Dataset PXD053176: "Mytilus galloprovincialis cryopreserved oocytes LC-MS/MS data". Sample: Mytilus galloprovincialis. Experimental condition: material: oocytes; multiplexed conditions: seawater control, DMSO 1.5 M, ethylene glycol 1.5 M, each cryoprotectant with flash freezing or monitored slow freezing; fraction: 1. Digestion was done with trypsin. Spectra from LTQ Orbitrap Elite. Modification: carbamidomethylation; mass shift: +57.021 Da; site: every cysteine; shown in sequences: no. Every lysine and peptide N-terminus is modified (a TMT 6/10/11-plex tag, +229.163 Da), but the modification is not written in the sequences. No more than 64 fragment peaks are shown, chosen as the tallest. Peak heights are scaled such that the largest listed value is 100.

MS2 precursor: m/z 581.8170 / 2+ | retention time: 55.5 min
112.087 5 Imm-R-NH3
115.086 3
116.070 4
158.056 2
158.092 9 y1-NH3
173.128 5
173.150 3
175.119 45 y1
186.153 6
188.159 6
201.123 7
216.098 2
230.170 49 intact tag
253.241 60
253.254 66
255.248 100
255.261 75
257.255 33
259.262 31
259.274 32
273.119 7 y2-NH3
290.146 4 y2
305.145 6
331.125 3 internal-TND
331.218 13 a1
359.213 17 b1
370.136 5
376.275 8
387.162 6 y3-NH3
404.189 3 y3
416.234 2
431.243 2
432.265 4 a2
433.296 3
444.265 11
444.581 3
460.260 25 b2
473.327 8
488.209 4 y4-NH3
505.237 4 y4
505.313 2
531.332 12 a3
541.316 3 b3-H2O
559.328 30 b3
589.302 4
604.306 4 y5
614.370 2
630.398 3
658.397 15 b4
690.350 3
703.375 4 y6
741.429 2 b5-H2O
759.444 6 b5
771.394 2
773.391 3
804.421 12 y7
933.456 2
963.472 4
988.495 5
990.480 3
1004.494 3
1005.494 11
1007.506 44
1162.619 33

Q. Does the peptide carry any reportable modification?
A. No reportable modification.

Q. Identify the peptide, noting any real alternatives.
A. ETVVTNDR
Certainty: 0.99
Runners-up: none close

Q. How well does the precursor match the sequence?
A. m/z (calc) = 581.8169; error = +0.2 ppm.